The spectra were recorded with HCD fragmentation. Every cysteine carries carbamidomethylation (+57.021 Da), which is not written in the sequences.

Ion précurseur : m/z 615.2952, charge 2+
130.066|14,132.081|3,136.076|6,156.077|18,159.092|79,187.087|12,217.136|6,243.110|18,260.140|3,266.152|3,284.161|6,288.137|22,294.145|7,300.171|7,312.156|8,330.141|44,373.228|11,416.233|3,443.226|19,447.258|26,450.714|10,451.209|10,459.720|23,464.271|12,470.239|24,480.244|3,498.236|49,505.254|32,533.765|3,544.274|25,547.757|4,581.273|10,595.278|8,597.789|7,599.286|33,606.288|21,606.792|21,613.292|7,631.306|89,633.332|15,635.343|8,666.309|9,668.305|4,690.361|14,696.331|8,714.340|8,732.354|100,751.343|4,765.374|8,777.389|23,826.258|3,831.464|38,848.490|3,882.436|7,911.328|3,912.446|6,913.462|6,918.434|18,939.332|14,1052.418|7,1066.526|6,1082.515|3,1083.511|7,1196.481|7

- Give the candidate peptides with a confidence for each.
  (pyro)-QSIWTSTISSH, firm, 99%

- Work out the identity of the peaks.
  732.35 (y7) | 631.31 (y6) | 159.09 (W immonium) | 498.24 (b4) | 330.14 (y3) | 599.29 (b5) | 544.27 (y5) | 470.24 (a4) | 459.72 (y8++) | 288.14 (internal WT) | 606.79 (p-H2O++ iso1) | 606.29 (p-H2O++) | 443.23 (y4) | 918.43 (y8) | 156.08 (y1) | 243.11 (y2) | 581.27 (b5-H2O) | 450.71 (y8-H2O++) | 714.34 (y7-H2O) | 312.16 (b3) | 613.29 (y6-H2O) | 300.17 (internal IW) | 294.15 (b3-H2O) | 882.44 (b8-H2O) | 284.16 (a3) | 668.31 (b6-H2O) | 260.14 (internal WT-CO)